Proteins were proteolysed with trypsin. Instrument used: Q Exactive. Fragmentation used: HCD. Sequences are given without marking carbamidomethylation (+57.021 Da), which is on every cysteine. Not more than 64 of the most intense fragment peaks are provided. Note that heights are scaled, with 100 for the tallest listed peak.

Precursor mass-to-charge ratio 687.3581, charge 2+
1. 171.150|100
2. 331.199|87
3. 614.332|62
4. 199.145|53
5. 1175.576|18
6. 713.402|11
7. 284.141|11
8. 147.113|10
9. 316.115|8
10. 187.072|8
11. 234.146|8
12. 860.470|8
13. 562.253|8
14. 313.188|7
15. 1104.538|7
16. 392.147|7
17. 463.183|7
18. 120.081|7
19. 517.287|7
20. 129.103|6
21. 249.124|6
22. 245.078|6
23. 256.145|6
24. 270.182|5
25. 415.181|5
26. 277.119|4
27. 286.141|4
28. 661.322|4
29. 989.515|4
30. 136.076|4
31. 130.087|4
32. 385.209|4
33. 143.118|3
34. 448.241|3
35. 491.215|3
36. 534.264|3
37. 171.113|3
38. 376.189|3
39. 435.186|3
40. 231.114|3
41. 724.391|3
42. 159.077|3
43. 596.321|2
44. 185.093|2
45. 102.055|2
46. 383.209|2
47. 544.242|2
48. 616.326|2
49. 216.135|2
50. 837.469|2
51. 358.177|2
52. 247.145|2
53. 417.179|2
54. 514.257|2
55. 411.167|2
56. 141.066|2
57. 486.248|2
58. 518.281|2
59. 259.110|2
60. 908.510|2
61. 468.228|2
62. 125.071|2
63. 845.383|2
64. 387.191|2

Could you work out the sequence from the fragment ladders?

The precursor, m/z 687.3581 with charge state 2+, has neutral mass 1372.702 Da.

Series: y; read from: C-terminus; start: water plus a proton (19.018):
y1 147.113: +128.095 = K
y2 234.146: +87.033 = S
y3 331.199: +97.053 = P
y5 614.332: +283.133 = a gap that could be P + W
y6 713.402: +99.070 = V
y7 860.470: +147.068 = F
y8 989.515: +129.045 = E
y9 1104.538: +115.023 = D
y10 1175.576: +71.038 = A
Intact peptide (MH+) less the final y ion: 198.13 = a mass that would fit V + V

b ladder as read from the N-terminus, with a proton (1.007) as the base:
b2 199.145: +198.138 = a mass that would fit V + V
b3 270.182: +71.037 = A
b4 385.209: +115.027 = D
b5 514.257: +129.048 = E
b6 661.322: +147.065 = F

Partial sequence: <gap 198.138>ADEFV<gap 283.133>PSK.

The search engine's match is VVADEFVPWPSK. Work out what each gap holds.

198.138 = VV (calculated 198.137)
283.133 = PW (calculated 283.132)
Whole peptide: calculated 1372.703 Da, measured 1372.702.

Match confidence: very high, 99%
Fragment ions:
mz,ion
102.055,immonium E
120.081,immonium F
129.103,y1-H2O
130.087,y1-NH3
143.118,internal VA-CO
147.113,y1
159.077,internal AD-CO
171.113,internal VA
171.150,a2
185.093,internal PS
187.072,internal AD
199.145,b2
216.135,y2-H2O
234.146,y2
245.078,internal DE
247.145,internal FV
249.124,internal EF-CO
256.145,internal PW-CO
259.110,internal EF-H2O
270.182,b3
277.119,internal EF
284.141,internal PW
286.141,internal VAD
313.188,y3-H2O
316.115,internal ADE
331.199,y3
358.177,internal EFV-H2O
376.189,internal EFV
383.209,internal VPW
385.209,b4
392.147,internal DEF
415.181,internal VADE
463.183,internal ADEF
468.228,internal PWPS
491.215,internal DEFV
514.257,b5
596.321,y5-H2O
614.332,y5
661.322,b6
713.402,y6
860.470,y7
989.515,y8
1104.538,y9
1175.576,y10